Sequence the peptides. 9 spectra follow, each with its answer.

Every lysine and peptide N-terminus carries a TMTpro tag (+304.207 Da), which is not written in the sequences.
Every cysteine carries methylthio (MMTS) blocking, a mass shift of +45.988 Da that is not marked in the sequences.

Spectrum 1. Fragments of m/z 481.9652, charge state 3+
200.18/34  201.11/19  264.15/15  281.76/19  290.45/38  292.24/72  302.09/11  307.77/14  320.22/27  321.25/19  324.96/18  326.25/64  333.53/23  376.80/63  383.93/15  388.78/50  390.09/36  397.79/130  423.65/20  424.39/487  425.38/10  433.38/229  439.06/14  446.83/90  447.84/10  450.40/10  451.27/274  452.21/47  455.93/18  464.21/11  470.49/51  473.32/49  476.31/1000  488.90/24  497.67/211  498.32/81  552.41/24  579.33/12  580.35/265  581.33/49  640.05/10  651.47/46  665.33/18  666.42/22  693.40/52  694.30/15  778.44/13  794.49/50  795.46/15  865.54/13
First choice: VFNINTK (confidence 0.98)
PTMs: only the fixed ones
Monoisotopic mass: 1442.8742 Da
Share of listed intensity explained: 49%
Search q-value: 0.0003
Peak assignments:
200.18/34[n/a]  201.11/19[n/a]  264.15/15[n/a]  281.76/19[n/a]  290.45/38[n/a]  292.24/72[n/a]  302.09/11[n/a]  307.77/14[n/a]  320.22/27[n/a]  321.25/19[n/a]  324.96/18[n/a]  326.25/64[n/a]  333.53/23[n/a]  376.80/63[n/a]  383.93/15[n/a]  388.78/50[n/a]  390.09/36[n/a]  397.79/130[n/a]  423.65/20[n/a]  424.39/487[n/a]  425.38/10[n/a]  433.38/229[y1-18]  439.06/14[n/a]  446.83/90[b5^2+]  447.84/10[n/a]  450.40/10[n/a]  451.27/274[y1]  452.21/47[y1 isotope]  455.93/18[n/a]  464.21/11[n/a]  470.49/51[n/a]  473.32/49[n/a]  476.31/1000[precursor-18^3+]  488.90/24[n/a]  497.67/211[b6^2+]  498.32/81[n/a]  552.41/24[y2]  579.33/12[n/a]  580.35/265[n/a]  581.33/49[n/a]  640.05/10[n/a]  651.47/46[n/a]  665.33/18[n/a]  666.42/22[y3]  693.40/52[n/a]  694.30/15[n/a]  778.44/13[n/a]  794.49/50[n/a]  795.46/15[n/a]  865.54/13[n/a]

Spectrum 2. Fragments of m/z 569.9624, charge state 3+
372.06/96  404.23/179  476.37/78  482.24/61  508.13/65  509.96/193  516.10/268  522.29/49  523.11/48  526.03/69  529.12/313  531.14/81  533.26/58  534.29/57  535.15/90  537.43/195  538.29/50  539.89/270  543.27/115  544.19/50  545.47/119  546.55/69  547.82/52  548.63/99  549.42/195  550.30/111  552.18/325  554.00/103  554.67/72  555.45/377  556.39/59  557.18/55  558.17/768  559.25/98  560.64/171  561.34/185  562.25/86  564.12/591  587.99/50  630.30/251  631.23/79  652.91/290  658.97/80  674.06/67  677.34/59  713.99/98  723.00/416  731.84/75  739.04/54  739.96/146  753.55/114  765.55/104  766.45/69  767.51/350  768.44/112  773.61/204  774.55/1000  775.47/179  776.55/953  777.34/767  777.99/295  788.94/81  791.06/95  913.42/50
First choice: GGGGSGTGSRPEGTAR (confidence 0.99)
PTMs: only the fixed ones
Monoisotopic mass: 1706.8621 Da
Share of listed intensity explained: 23%
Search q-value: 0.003
Peak assignments:
372.06/96[n/a]  404.23/179[y4]  476.37/78[b3]  482.24/61[n/a]  508.13/65[n/a]  509.96/193[n/a]  516.10/268[n/a]  522.29/49[n/a]  523.11/48[n/a]  526.03/69[n/a]  529.12/313[n/a]  531.14/81[n/a]  533.26/58[n/a]  534.29/57[n/a]  535.15/90[n/a]  537.43/195[n/a]  538.29/50[n/a]  539.89/270[b10^2+]  543.27/115[n/a]  544.19/50[n/a]  545.47/119[n/a]  546.55/69[n/a]  547.82/52[n/a]  548.63/99[n/a]  549.42/195[n/a]  550.30/111[n/a]  552.18/325[n/a]  554.00/103[n/a]  554.67/72[n/a]  555.45/377[n/a]  556.39/59[n/a]  557.18/55[n/a]  558.17/768[n/a]  559.25/98[n/a]  560.64/171[n/a]  561.34/185[n/a]  562.25/86[n/a]  564.12/591[precursor-18^3+]  587.99/50[n/a]  630.30/251[y6]  631.23/79[y6 isotope]  652.91/290[b12^2+]  658.97/80[n/a]  674.06/67[y15^2+]  677.34/59[b6]  713.99/98[n/a]  723.00/416[b14-18^2+]  731.84/75[b14^2+]  739.04/54[n/a]  739.96/146[n/a]  753.55/114[n/a]  765.55/104[n/a]  766.45/69[n/a]  767.51/350[b15^2+]  768.44/112[n/a]  773.61/204[n/a]  774.55/1000[n/a]  775.47/179[n/a]  776.55/953[n/a]  777.34/767[n/a]  777.99/295[n/a]  788.94/81[n/a]  791.06/95[n/a]  913.42/50[n/a]

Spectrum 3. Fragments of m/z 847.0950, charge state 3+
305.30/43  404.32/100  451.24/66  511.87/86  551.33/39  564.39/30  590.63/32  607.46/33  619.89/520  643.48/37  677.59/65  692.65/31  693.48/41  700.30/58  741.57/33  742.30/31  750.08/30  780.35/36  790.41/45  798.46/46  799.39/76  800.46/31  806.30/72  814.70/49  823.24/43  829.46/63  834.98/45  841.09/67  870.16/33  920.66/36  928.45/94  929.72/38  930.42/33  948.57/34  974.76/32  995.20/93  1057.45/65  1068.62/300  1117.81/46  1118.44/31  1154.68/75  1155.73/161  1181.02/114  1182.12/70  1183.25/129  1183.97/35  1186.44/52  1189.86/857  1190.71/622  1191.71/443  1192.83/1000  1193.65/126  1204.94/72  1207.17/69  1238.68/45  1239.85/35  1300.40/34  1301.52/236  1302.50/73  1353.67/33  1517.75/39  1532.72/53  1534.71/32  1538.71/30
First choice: VFCVEEEDSESSLQKR (confidence 0.99)
PTMs: only the fixed ones
Monoisotopic mass: 2538.2591 Da
Share of listed intensity explained: 32%
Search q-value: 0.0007
Peak assignments:
305.30/43[n/a]  404.32/100[b1]  451.24/66[n/a]  511.87/86[y6^2+]  551.33/39[b2]  564.39/30[n/a]  590.63/32[n/a]  607.46/33[y2]  619.89/520[y8^2+]  643.48/37[n/a]  677.59/65[y9^2+]  692.65/31[n/a]  693.48/41[n/a]  700.30/58[b3]  741.57/33[n/a]  742.30/31[n/a]  750.08/30[n/a]  780.35/36[n/a]  790.41/45[n/a]  798.46/46[n/a]  799.39/76[b4]  800.46/31[b4 isotope]  806.30/72[y11^2+]  814.70/49[n/a]  823.24/43[n/a]  829.46/63[n/a]  834.98/45[n/a]  841.09/67[n/a]  870.16/33[n/a]  920.66/36[y13^2+]  928.45/94[b5]  929.72/38[n/a]  930.42/33[n/a]  948.57/34[n/a]  974.76/32[n/a]  995.20/93[y14^2+]  1057.45/65[b6]  1068.62/300[y15^2+]  1117.81/46[n/a]  1118.44/31[n/a]  1154.68/75[n/a]  1155.73/161[n/a]  1181.02/114[n/a]  1182.12/70[n/a]  1183.25/129[b15^2+]  1183.97/35[n/a]  1186.44/52[b7]  1189.86/857[n/a]  1190.71/622[n/a]  1191.71/443[n/a]  1192.83/1000[n/a]  1193.65/126[n/a]  1204.94/72[n/a]  1207.17/69[n/a]  1238.68/45[y8]  1239.85/35[y8 isotope]  1300.40/34[n/a]  1301.52/236[b8]  1302.50/73[b8 isotope]  1353.67/33[y9]  1517.75/39[b10]  1532.72/53[n/a]  1534.71/32[n/a]  1538.71/30[n/a]

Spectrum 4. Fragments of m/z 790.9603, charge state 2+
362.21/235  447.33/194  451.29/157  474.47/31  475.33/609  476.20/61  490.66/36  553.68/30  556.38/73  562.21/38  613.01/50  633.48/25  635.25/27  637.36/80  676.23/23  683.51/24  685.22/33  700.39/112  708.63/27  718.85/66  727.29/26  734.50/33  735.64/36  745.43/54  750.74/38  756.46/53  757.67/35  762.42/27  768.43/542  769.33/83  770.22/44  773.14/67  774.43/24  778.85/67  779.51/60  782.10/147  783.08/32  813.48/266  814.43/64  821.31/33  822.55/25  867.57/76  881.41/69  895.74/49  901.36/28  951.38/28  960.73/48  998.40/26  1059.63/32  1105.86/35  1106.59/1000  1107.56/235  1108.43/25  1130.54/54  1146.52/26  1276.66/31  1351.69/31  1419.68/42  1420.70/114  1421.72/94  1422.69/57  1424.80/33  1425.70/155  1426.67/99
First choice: GIPQLPCAK (confidence 0.99)
PTMs: only the fixed ones
Monoisotopic mass: 1579.9075 Da
Share of listed intensity explained: 64%
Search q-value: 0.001
Peak assignments:
362.21/235[b1]  447.33/194[a2]  451.29/157[y1]  474.47/31[n/a]  475.33/609[b2]  476.20/61[b2 isotope]  490.66/36[n/a]  553.68/30[n/a]  556.38/73[n/a]  562.21/38[n/a]  613.01/50[n/a]  633.48/25[n/a]  635.25/27[n/a]  637.36/80[n/a]  676.23/23[n/a]  683.51/24[n/a]  685.22/33[n/a]  700.39/112[b4]  708.63/27[n/a]  718.85/66[n/a]  727.29/26[n/a]  734.50/33[n/a]  735.64/36[n/a]  745.43/54[n/a]  750.74/38[n/a]  756.46/53[n/a]  757.67/35[n/a]  762.42/27[n/a]  768.43/542[y4]  769.33/83[y4 isotope]  770.22/44[n/a]  773.14/67[n/a]  774.43/24[n/a]  778.85/67[n/a]  779.51/60[n/a]  782.10/147[precursor-18^2+]  783.08/32[n/a]  813.48/266[b5]  814.43/64[b5 isotope]  821.31/33[n/a]  822.55/25[n/a]  867.57/76[n/a]  881.41/69[y5]  895.74/49[n/a]  901.36/28[n/a]  951.38/28[n/a]  960.73/48[n/a]  998.40/26[n/a]  1059.63/32[b7]  1105.86/35[n/a]  1106.59/1000[y7]  1107.56/235[y7 isotope]  1108.43/25[n/a]  1130.54/54[b8]  1146.52/26[n/a]  1276.66/31[n/a]  1351.69/31[n/a]  1419.68/42[n/a]  1420.70/114[n/a]  1421.72/94[n/a]  1422.69/57[n/a]  1424.80/33[n/a]  1425.70/155[n/a]  1426.67/99[n/a]

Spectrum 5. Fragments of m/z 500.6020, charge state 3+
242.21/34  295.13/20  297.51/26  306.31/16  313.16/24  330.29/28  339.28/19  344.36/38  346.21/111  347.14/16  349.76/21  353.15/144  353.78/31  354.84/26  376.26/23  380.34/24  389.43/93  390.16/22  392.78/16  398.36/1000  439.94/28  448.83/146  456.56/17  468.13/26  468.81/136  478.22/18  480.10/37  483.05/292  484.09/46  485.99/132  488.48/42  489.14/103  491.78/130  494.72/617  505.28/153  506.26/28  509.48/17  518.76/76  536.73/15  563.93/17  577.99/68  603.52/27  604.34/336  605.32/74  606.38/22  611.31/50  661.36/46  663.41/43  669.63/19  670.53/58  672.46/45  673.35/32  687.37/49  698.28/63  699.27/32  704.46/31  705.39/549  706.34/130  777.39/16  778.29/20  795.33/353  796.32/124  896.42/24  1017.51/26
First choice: AEVTPSQHGNR (confidence 0.99)
PTMs: only the fixed ones
Monoisotopic mass: 1498.7813 Da
Share of listed intensity explained: 78%
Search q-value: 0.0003
Peak assignments:
242.21/34[n/a]  295.13/20[n/a]  297.51/26[n/a]  306.31/16[n/a]  313.16/24[n/a]  330.29/28[n/a]  339.28/19[n/a]  344.36/38[n/a]  346.21/111[y3]  347.14/16[n/a]  349.76/21[y6^2+]  353.15/144[b4^2+]  353.78/31[n/a]  354.84/26[n/a]  376.26/23[b1]  380.34/24[n/a]  389.43/93[y7-18^2+]  390.16/22[n/a]  392.78/16[n/a]  398.36/1000[y7^2+]  439.94/28[n/a]  448.83/146[y8^2+]  456.56/17[n/a]  468.13/26[n/a]  468.81/136[n/a]  478.22/18[n/a]  480.10/37[n/a]  483.05/292[y4]  484.09/46[y4 isotope]  485.99/132[n/a]  488.48/42[n/a]  489.14/103[y9-18^2+]  491.78/130[n/a]  494.72/617[precursor-18^3+]  505.28/153[b2]  506.26/28[b2 isotope]  509.48/17[n/a]  518.76/76[n/a]  536.73/15[n/a]  563.93/17[n/a]  577.99/68[b8^2+]  603.52/27[n/a]  604.34/336[b3]  605.32/74[b3 isotope]  606.38/22[n/a]  611.31/50[y5]  661.36/46[n/a]  663.41/43[b10^2+]  669.63/19[n/a]  670.53/58[n/a]  672.46/45[n/a]  673.35/32[n/a]  687.37/49[b4-18]  698.28/63[y6]  699.27/32[y6 isotope]  704.46/31[n/a]  705.39/549[b4]  706.34/130[b4 isotope]  777.39/16[n/a]  778.29/20[y7-17]  795.33/353[y7]  796.32/124[y7 isotope]  896.42/24[y8]  1017.51/26[b7]

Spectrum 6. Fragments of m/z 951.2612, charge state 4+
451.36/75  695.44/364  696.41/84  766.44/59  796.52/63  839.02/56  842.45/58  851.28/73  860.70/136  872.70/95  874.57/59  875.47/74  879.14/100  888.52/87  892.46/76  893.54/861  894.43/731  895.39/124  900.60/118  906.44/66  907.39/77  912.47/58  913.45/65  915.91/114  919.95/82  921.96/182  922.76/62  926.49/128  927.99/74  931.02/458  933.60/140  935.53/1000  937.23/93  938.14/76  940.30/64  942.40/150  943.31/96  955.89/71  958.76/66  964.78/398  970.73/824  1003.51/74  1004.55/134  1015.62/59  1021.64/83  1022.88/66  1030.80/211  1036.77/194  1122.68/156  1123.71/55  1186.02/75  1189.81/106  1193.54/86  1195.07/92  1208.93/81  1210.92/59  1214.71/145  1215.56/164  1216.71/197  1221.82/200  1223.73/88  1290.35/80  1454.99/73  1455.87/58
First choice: TNFVQPM(+15.99)PGEGLRPSLPTQAHTTQPTPFK (confidence 0.98)
PTMs: oxidation on M7
Monoisotopic mass: 3801.0169 Da
Share of listed intensity explained: 39%
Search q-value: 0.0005
Peak assignments:
451.36/75[y1]  695.44/364[y3]  696.41/84[y3 isotope]  766.44/59[b4]  796.52/63[y4]  839.02/56[n/a]  842.45/58[n/a]  851.28/73[n/a]  860.70/136[b21^3+]  872.70/95[n/a]  874.57/59[b13^2+]  875.47/74[y5-18]  879.14/100[n/a]  888.52/87[n/a]  892.46/76[n/a]  893.54/861[y5]  894.43/731[n/a]  895.39/124[n/a]  900.60/118[n/a]  906.44/66[n/a]  907.39/77[n/a]  912.47/58[n/a]  913.45/65[n/a]  915.91/114[n/a]  919.95/82[n/a]  921.96/182[n/a]  922.76/62[n/a]  926.49/128[n/a]  927.99/74[n/a]  931.02/458[n/a]  933.60/140[n/a]  935.53/1000[y14^2+]  937.23/93[n/a]  938.14/76[n/a]  940.30/64[n/a]  942.40/150[n/a]  943.31/96[n/a]  955.89/71[n/a]  958.76/66[n/a]  964.78/398[n/a]  970.73/824[n/a]  1003.51/74[y6-18]  1004.55/134[y6-17]  1015.62/59[n/a]  1021.64/83[y6]  1022.88/66[n/a]  1030.80/211[n/a]  1036.77/194[b26^3+]  1122.68/156[y7]  1123.71/55[y7 isotope]  1186.02/75[b19^2+]  1189.81/106[n/a]  1193.54/86[n/a]  1195.07/92[n/a]  1208.93/81[n/a]  1210.92/59[n/a]  1214.71/145[n/a]  1215.56/164[n/a]  1216.71/197[n/a]  1221.82/200[b20^2+]  1223.73/88[y8]  1290.35/80[b21^2+]  1454.99/73[y24^2+]  1455.87/58[n/a]

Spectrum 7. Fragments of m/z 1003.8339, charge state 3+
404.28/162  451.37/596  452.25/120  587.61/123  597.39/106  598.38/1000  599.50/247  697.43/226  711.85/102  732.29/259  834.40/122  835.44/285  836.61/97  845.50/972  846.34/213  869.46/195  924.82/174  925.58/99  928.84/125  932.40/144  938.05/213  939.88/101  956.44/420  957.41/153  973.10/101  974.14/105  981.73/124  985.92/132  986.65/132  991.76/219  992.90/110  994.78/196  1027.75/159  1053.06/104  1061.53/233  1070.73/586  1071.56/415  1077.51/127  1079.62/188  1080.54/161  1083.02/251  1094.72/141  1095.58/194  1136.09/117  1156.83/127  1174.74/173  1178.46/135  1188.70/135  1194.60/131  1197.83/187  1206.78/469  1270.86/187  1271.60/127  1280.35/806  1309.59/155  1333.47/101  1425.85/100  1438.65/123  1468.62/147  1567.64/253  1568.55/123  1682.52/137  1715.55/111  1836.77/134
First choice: VTNIISFDDEEDEQNSGDVFK (confidence 0.99)
PTMs: only the fixed ones
Monoisotopic mass: 3008.4748 Da
Share of listed intensity explained: 60%
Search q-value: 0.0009
Peak assignments:
404.28/162[b1]  451.37/596[y1]  452.25/120[y1 isotope]  587.61/123[n/a]  597.39/106[n/a]  598.38/1000[y2]  599.50/247[y2 isotope]  697.43/226[y3]  711.85/102[n/a]  732.29/259[b4]  834.40/122[n/a]  835.44/285[n/a]  836.61/97[n/a]  845.50/972[b5]  846.34/213[b5 isotope]  869.46/195[y5]  924.82/174[n/a]  925.58/99[n/a]  928.84/125[n/a]  932.40/144[b6]  938.05/213[n/a]  939.88/101[n/a]  956.44/420[y6]  957.41/153[y6 isotope]  973.10/101[n/a]  974.14/105[n/a]  981.73/124[n/a]  985.92/132[n/a]  986.65/132[n/a]  991.76/219[n/a]  992.90/110[n/a]  994.78/196[n/a]  1027.75/159[b15^2+]  1053.06/104[n/a]  1061.53/233[b7-18]  1070.73/586[y7 or b16^2+]  1071.56/415[n/a]  1077.51/127[n/a]  1079.62/188[b7]  1080.54/161[b7 isotope]  1083.02/251[y16^2+]  1094.72/141[n/a]  1095.58/194[n/a]  1136.09/117[n/a]  1156.83/127[n/a]  1174.74/173[n/a]  1178.46/135[n/a]  1188.70/135[n/a]  1194.60/131[b8]  1197.83/187[n/a]  1206.78/469[b19^2+]  1270.86/187[n/a]  1271.60/127[n/a]  1280.35/806[b20^2+]  1309.59/155[b9 or y9-18]  1333.47/101[n/a]  1425.85/100[n/a]  1438.65/123[b10]  1468.62/147[n/a]  1567.64/253[b11]  1568.55/123[b11 isotope]  1682.52/137[n/a]  1715.55/111[n/a]  1836.77/134[n/a]

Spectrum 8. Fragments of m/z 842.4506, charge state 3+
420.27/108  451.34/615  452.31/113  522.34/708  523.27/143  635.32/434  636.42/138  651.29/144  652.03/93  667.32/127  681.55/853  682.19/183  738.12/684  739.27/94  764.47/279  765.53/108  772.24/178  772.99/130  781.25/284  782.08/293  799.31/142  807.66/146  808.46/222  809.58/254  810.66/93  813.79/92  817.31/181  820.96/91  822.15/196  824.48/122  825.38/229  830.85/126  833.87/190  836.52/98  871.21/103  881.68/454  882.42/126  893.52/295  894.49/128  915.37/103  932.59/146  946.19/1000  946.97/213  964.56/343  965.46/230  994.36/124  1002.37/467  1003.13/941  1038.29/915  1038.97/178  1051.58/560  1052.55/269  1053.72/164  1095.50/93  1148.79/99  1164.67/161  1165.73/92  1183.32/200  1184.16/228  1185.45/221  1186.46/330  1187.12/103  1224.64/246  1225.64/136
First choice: DLEGQTFEHLSAEELAK (confidence 0.99)
PTMs: only the fixed ones
Monoisotopic mass: 2524.3306 Da
Share of listed intensity explained: 60%
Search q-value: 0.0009
Peak assignments:
420.27/108[b1]  451.34/615[y1]  452.31/113[y1 isotope]  522.34/708[y2]  523.27/143[y2 isotope]  635.32/434[y3]  636.42/138[y3 isotope]  651.29/144[y9^2+]  652.03/93[n/a]  667.32/127[n/a]  681.55/853[b9^2+]  682.19/183[n/a]  738.12/684[b10^2+]  739.27/94[n/a]  764.47/279[y4]  765.53/108[y4 isotope]  772.24/178[n/a]  772.99/130[n/a]  781.25/284[n/a]  782.08/293[n/a]  799.31/142[n/a]  807.66/146[n/a]  808.46/222[n/a]  809.58/254[n/a]  810.66/93[n/a]  813.79/92[n/a]  817.31/181[n/a]  820.96/91[n/a]  822.15/196[n/a]  824.48/122[n/a]  825.38/229[n/a]  830.85/126[n/a]  833.87/190[n/a]  836.52/98[precursor-18^3+]  871.21/103[n/a]  881.68/454[b13^2+]  882.42/126[n/a]  893.52/295[y5]  894.49/128[y5 isotope]  915.37/103[n/a]  932.59/146[y14^2+]  946.19/1000[b14^2+]  946.97/213[n/a]  964.56/343[y6]  965.46/230[y6 isotope]  994.36/124[n/a]  1002.37/467[b15^2+]  1003.13/941[n/a]  1038.29/915[b16^2+]  1038.97/178[n/a]  1051.58/560[y7]  1052.55/269[y7 isotope]  1053.72/164[n/a]  1095.50/93[b7]  1148.79/99[n/a]  1164.67/161[y8]  1165.73/92[y8 isotope]  1183.32/200[n/a]  1184.16/228[n/a]  1185.45/221[n/a]  1186.46/330[n/a]  1187.12/103[n/a]  1224.64/246[b8]  1225.64/136[b8 isotope]

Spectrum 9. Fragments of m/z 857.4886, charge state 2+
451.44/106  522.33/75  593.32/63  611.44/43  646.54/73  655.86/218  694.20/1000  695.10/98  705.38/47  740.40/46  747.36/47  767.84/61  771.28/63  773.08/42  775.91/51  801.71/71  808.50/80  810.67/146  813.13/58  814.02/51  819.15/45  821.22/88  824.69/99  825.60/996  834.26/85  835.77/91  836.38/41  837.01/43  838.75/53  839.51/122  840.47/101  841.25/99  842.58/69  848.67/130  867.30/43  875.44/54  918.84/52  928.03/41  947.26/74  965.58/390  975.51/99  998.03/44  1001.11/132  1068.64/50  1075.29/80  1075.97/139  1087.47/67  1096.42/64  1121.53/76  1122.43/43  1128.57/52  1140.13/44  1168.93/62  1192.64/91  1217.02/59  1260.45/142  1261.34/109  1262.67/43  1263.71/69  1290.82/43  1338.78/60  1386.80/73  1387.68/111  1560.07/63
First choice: AIEEQM(+15.99)VAAK (confidence 0.90)
PTMs: oxidation on M6
Monoisotopic mass: 1712.9628 Da
Share of listed intensity explained: 13%
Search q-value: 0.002
Peak assignments:
451.44/106[y1]  522.33/75[y2]  593.32/63[y3]  611.44/43[n/a]  646.54/73[n/a]  655.86/218[n/a]  694.20/1000[n/a]  695.10/98[n/a]  705.38/47[n/a]  740.40/46[n/a]  747.36/47[b4]  767.84/61[n/a]  771.28/63[n/a]  773.08/42[n/a]  775.91/51[n/a]  801.71/71[n/a]  808.50/80[n/a]  810.67/146[n/a]  813.13/58[n/a]  814.02/51[n/a]  819.15/45[n/a]  821.22/88[n/a]  824.69/99[n/a]  825.60/996[n/a]  834.26/85[n/a]  835.77/91[n/a]  836.38/41[n/a]  837.01/43[n/a]  838.75/53[n/a]  839.51/122[y5]  840.47/101[n/a]  841.25/99[n/a]  842.58/69[n/a]  848.67/130[precursor-18^2+]  867.30/43[n/a]  875.44/54[b5]  918.84/52[n/a]  928.03/41[n/a]  947.26/74[n/a]  965.58/390[n/a]  975.51/99[n/a]  998.03/44[n/a]  1001.11/132[n/a]  1068.64/50[n/a]  1075.29/80[n/a]  1075.97/139[n/a]  1087.47/67[n/a]  1096.42/64[n/a]  1121.53/76[b7]  1122.43/43[b7 isotope]  1128.57/52[n/a]  1140.13/44[n/a]  1168.93/62[n/a]  1192.64/91[b8]  1217.02/59[n/a]  1260.45/142[n/a]  1261.34/109[n/a]  1262.67/43[n/a]  1263.71/69[b9]  1290.82/43[n/a]  1338.78/60[y9]  1386.80/73[n/a]  1387.68/111[n/a]  1560.07/63[n/a]

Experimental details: Material from Homo sapiens was analysed. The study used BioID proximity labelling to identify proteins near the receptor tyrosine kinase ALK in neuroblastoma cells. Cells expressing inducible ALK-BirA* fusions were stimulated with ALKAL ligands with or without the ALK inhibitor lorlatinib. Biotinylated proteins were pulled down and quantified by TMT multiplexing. Streptavidin pull-down of biotinylated proteins, on-bead LysC/trypsin digestion, TMTpro 16-plex labelling, high-pH reversed-phase fractionation into 5 fractions; nanoLC C18 on Orbitrap Fusion Lumos, SPS-MS3 reporter quantitation. Recorded for this sample: strain: neuroblastoma cell line expressing inducible ALK-BirA*; material: cells; extract: streptavidin pull-down of biotinylated proteins. Protease: trypsin. Spectra were acquired by CID fragmentation; the instrument was Orbitrap Fusion Lumos. Fragment masses are of low resolution, good to about 0.5 m/z.